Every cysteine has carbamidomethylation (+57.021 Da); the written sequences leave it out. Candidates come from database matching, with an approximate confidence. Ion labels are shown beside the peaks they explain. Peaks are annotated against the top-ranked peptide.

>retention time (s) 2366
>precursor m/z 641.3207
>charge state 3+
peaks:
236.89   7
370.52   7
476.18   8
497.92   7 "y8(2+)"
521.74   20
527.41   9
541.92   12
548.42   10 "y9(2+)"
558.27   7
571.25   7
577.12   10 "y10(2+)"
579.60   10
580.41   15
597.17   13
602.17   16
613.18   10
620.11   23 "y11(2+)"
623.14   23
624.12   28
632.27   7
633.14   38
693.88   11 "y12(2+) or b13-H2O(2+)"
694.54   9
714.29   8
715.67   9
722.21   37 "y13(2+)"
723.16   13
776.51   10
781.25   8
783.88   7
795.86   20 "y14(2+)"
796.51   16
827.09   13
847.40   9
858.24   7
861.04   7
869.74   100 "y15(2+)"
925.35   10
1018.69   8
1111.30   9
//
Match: AIFFGFSGTPIHEENQK
Match confidence: 0.99
Modifications: none
Calculated monoisotopic mass: 1920.9370 Da
Mass error: +1.7 ppm
Matched intensity: 36%
Cleavages seen: 7 of 16
Protein match: Type I restriction enzyme endonuclease subunit (Amuc_1913, B2UNL0)
Location: 428-444
Species: Akkermansia muciniphila
Neutral mass: 1920.940 Da

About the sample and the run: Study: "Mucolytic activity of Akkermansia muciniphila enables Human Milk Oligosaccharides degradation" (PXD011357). Derived from Akkermansia muciniphila ATCC BAA-835. The study asks whether Akkermansia muciniphila can grow on human milk and degrade human milk oligosaccharides using its mucin-degrading enzymes. Label-free proteomics compared cells grown in basal medium with purified mucin (15 h) against cells grown with 10% human milk (48 h), with 4 biological replicates each and each gel lane cut into three slices. Cell pellets lysed in SDS/DTT buffer by sonication; 40 µg protein run on a Bis-Tris gel, each lane cut into 3 slices, in-gel trypsin digestion; nLC-MS/MS on LTQ-Orbitrap XL, MaxQuant label-free quantification. Sample details: strain: Muc T (ATCC BAA-835); material: cells; genotype: wild type; medium: basal medium with 0.5% purified mucin; time: 15 h. Digestion of the proteins employed trypsin. Fragment ions were generated by CID. Fragment tolerance: 0.5 m/z.